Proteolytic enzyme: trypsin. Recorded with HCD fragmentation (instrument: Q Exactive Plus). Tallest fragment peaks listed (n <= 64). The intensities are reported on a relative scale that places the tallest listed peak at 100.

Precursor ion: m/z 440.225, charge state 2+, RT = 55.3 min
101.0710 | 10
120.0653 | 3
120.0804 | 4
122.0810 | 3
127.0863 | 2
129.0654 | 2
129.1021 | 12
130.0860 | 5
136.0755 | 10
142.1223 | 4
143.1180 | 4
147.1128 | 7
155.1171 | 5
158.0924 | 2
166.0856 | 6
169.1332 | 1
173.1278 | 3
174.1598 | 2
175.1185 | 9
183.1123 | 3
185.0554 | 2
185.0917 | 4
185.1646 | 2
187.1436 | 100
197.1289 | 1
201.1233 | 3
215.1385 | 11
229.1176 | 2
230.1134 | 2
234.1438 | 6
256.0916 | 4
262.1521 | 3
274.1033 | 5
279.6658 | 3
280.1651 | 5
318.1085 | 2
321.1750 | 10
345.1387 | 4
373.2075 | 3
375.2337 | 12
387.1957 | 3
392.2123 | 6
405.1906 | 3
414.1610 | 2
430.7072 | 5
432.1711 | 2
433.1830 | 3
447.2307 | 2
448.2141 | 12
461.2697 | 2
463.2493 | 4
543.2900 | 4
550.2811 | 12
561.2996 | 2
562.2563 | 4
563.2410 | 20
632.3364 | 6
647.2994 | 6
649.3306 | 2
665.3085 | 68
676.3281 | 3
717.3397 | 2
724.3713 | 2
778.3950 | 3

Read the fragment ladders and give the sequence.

In neutral form, the 2+ precursor at m/z 440.225 has a mass of 878.435 Da.

y series, C-terminal end first, starting from the mass of water plus a proton (19.018):
y1 147.1128: +128.0950 = K
y2 234.1438: +87.0310 = S
y3 321.1750: +87.0312 = S
y4 392.2123: +71.0373 = A
y5 463.2493: +71.0370 = A
y6 550.2811: +87.0318 = S
y7 665.3085: +115.0274 = D
y8 778.3950: +113.0865 = L/I
Last y -> MH+ (whole peptide): 101.05 = T

Peptide: TIDSAASSK | calculated mass: 878.435 Da. The ladders do not distinguish L from I.

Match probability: 99%
Explained peaks:
y1-H2O: 129.10
y1-NH3: 130.09
y1: 147.11
a2: 187.14
b2-H2O: 197.13
int(ID-CO): 201.12
b2: 215.14
int(ID): 229.12
int(SAA): 230.11
y2: 234.14
int(DSA-H2O): 256.09
int(DSA): 274.10
y3: 321.18
int(DSAA): 345.14
y4: 392.21
y5: 463.25
y6: 550.28
y7-H2O: 647.30
y7: 665.31
y8: 778.40